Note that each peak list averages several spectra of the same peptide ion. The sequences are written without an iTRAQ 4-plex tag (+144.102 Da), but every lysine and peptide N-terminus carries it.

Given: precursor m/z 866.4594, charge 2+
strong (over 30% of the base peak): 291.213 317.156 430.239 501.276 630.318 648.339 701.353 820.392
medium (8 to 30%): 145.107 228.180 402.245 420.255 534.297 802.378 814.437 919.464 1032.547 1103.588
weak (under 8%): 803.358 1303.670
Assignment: GDIAEALVGNNNEK
Probability: 99%
Modified residues: only the fixed ones | Chemical formula: C67[13C]6H122N20[15N]2O26 | Share of listed intensity explained: 83% | Backbone bonds with an ion: 10 of 13
Interpreted peaks: 145.107 -> intact tag | 291.213 -> y_1 | 317.156 -> b_2 | 402.245 -> a_3 | 420.255 -> y_2 | 430.239 -> b_3 | 501.276 -> b_4 | 534.297 -> y_3 | 630.318 -> b_5 | 648.339 -> y_4 | 701.353 -> b_6 | 802.378 -> y_6-NH3 | 814.437 -> b_7

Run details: Source organism: Plasmodium falciparum. Peptide fragmentation: HCD.